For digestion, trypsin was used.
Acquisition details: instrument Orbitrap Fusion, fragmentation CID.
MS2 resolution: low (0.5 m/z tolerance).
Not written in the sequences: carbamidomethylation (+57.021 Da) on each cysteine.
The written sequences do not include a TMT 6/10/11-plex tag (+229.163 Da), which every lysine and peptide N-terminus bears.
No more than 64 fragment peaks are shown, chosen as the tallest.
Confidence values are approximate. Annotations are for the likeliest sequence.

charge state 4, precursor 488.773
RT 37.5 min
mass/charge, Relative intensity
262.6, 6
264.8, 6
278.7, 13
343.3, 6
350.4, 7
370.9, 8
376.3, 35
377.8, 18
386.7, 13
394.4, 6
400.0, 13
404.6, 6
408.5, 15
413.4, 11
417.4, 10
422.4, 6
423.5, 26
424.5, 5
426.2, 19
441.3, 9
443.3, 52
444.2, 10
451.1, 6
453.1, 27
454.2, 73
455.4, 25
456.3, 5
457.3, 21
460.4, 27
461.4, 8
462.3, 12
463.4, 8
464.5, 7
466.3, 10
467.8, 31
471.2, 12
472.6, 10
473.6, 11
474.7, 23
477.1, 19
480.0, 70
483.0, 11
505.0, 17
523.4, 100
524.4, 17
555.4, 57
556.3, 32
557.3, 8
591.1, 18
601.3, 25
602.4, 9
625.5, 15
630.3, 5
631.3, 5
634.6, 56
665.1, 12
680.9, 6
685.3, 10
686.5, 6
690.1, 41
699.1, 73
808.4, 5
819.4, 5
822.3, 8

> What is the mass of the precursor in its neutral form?
Using (m/z − 1.00728) × 4, the mass is 1951.063 Da.

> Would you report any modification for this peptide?
None to report.

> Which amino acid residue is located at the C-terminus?
Arginine (R)

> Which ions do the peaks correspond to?
y(3) = 343.3 | y(11)+++ = 423.5 | b(2)-NH3 = 426.2 | b(2) = 443.3 | b(2) isotope = 444.2 | b(7)++ = 472.6 | y(8)++ = 505.0 | y(9)++ = 555.4 | y(10)++ = 591.1 | y(11)++ = 634.6 | b(4) = 685.3 | y(12)++ = 699.1

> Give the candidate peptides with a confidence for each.
- NVIESATVCHLRPAR 99%

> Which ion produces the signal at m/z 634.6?
m/z 634.6 is identified as y(11)++, representing the last 11 residues (SATVCHLRPAR), charge 2+.